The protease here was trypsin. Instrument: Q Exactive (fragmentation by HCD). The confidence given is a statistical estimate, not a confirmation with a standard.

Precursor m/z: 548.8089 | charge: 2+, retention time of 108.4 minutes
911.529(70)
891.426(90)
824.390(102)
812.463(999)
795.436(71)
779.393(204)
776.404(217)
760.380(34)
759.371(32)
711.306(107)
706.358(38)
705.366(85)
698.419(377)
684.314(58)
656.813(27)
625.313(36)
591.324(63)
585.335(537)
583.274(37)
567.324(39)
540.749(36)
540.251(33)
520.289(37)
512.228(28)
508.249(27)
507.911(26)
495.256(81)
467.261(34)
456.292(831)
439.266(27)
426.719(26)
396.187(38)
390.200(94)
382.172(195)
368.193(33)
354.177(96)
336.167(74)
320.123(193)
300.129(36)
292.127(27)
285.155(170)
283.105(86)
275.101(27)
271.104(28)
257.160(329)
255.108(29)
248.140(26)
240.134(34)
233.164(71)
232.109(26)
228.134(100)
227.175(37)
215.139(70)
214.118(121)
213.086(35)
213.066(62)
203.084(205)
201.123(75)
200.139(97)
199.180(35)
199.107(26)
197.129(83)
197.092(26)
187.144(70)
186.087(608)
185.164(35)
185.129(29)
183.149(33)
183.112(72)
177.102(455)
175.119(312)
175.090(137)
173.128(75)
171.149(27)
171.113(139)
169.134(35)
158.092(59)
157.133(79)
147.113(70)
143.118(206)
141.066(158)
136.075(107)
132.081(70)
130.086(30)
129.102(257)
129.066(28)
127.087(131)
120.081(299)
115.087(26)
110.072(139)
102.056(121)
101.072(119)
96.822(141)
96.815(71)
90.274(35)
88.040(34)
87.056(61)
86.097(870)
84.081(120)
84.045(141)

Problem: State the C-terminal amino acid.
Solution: Arginine, i.e. R.

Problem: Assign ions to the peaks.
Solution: 175.119 y1+ +R, 456.292 y4+ +PAL, 585.335 y5+ +E, 698.419 y6+ +L, 812.463 y7+ +N, 911.529 y8+ +V, 186.087 b3+ +GGA, 285.155 b4+ +V, 439.266 y4-NH3+, 567.324 y5-H2O+, 795.436 y7-NH3+, 382.172 b5-NH3+, 495.256 b6-NH3+, 87.056 a2+, 158.092 a3+, 257.160 a4+, 101.072 GA-CO internal, 129.066 GA internal, 143.118 AV-CO internal, 157.133 AL-CO internal, 171.113 AV internal, 185.129 AL internal, 200.139 NL-CO internal, 214.118 VN internal, 228.134 NL internal, 84.045 E-H2O immonium, 86.097 L/I immonium, 102.056 E immonium

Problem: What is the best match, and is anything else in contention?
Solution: GGAVNLEPALR - 99%

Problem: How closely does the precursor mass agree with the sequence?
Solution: The error is -0.4 ppm relative to the theoretical m/z of 548.8091.

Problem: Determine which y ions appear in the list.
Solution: y1, y4, y5, y6, y7 and y8.

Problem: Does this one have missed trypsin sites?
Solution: None.